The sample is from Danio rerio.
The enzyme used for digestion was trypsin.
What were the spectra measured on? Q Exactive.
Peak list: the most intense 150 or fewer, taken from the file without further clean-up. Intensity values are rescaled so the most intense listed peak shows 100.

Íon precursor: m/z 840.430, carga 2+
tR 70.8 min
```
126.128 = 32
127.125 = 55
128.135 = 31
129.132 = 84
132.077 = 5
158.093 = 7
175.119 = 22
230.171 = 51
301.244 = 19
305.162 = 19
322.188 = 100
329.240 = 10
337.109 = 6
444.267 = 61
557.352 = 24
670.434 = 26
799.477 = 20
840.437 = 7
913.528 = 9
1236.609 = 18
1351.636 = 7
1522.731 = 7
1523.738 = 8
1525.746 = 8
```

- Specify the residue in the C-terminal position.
  Arginine, R.

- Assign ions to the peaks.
  y1: 175.119
y2: 322.188
y10: 1236.609
y11: 1351.636
b1: 329.240
b2: 444.267
b3: 557.352
b4: 670.434
b5: 799.477
b6: 913.528
y1-NH3: 158.093
y2-NH3: 305.162
a1: 301.244
precursor 2+: 840.437
cleaved tag: 230.171
reporter: 126.128
reporter: 127.125
reporter: 128.135
reporter: 129.132

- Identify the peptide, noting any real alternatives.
  (tmt)-VDILENQAMDFR
Assignment confidence: 99%
Alternatives: nothing close

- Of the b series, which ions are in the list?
  b1, b2, b3, b4, b5 and b6.

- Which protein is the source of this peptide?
  glutathione transferase (gstm.2, A8KBR8), residues 97 to 108 (other genes whose proteins hold it: 2).